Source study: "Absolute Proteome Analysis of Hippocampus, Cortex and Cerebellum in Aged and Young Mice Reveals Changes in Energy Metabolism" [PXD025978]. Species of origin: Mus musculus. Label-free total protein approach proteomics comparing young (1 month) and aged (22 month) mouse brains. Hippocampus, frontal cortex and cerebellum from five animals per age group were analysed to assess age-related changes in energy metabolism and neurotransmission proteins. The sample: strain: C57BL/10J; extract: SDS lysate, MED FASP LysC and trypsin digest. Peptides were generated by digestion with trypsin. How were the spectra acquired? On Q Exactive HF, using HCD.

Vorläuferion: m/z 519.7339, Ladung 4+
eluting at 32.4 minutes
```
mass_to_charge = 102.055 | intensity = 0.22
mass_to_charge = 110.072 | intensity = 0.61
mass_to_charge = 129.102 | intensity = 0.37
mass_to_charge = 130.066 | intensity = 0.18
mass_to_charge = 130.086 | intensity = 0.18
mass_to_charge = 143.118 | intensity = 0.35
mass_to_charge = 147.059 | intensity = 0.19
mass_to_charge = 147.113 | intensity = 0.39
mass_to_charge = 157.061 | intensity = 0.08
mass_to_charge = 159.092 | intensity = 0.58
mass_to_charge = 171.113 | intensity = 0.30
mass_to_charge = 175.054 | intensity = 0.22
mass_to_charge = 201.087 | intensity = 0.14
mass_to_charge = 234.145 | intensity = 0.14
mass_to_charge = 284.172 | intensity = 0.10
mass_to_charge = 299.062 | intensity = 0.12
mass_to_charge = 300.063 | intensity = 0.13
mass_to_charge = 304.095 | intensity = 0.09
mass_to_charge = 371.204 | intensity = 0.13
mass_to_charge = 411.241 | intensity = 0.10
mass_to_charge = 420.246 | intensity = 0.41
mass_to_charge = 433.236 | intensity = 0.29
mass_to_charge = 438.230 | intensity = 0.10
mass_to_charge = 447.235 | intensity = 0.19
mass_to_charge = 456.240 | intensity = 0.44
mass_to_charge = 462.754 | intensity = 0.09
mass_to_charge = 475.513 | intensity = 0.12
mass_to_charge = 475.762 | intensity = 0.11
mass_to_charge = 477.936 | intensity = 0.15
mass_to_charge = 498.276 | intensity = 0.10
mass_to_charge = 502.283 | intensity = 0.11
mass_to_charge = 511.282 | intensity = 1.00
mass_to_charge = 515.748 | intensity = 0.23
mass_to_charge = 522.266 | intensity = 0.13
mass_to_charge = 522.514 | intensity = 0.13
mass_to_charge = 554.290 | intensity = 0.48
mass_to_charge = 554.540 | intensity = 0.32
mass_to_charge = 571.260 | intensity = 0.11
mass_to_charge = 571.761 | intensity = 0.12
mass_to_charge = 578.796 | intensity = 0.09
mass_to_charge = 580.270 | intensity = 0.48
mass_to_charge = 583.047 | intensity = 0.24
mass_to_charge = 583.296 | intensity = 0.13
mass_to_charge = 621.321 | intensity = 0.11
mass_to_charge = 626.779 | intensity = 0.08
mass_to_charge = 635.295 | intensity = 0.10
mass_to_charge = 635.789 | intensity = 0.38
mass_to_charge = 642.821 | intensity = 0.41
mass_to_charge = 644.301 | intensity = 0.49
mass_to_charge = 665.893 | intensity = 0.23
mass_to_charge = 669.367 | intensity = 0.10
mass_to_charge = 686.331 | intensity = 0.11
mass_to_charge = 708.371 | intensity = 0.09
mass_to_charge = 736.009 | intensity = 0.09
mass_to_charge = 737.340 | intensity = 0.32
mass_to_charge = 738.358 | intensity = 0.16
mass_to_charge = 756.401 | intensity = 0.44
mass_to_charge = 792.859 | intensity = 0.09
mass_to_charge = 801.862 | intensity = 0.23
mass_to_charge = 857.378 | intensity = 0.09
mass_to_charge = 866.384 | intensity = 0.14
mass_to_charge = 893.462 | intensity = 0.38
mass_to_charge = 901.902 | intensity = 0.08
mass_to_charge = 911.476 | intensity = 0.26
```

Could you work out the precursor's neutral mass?
Using (m/z − 1.00728) × 4, the mass is 2074.906 Da.

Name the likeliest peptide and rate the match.
VACAEEWQESRTEGEHSK
Confidence: confident

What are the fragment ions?
* 147.11 = y1+
* 234.15 = y2+
* 371.20 = y3+
* 515.75 = y9++
* 580.27 = y10++
* 644.30 = y11++
* 737.34 = y12++
* 801.86 = y13++
* 866.38 = y14++
* 901.90 = y15++
* 171.11 = b2+
* 129.10 = y1-H2O+
* 130.09 = y1-NH3+
* 571.26 = y10-H2O++
* 571.76 = y10-NH3++
* 635.30 = y11-H2O++
* 635.79 = y11-NH3++
* 792.86 = y13-H2O++
* 857.38 = y14-H2O++
* 143.12 = a2+
* 304.10 = internal-CAE
* 102.06 = Imm-E
* 110.07 = Imm-H
* 159.09 = Imm-W

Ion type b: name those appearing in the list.
b2.

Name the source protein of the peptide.
TIP41-like protein (Tiprl, Q8BH58), residues 85 to 102.

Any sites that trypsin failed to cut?
Missed cleavage count: 1; located after R11.

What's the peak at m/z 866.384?
What appears at m/z 866.384 is y14++, namely the last 14 residues (EEWQESRTEGEHSK), charge 2+.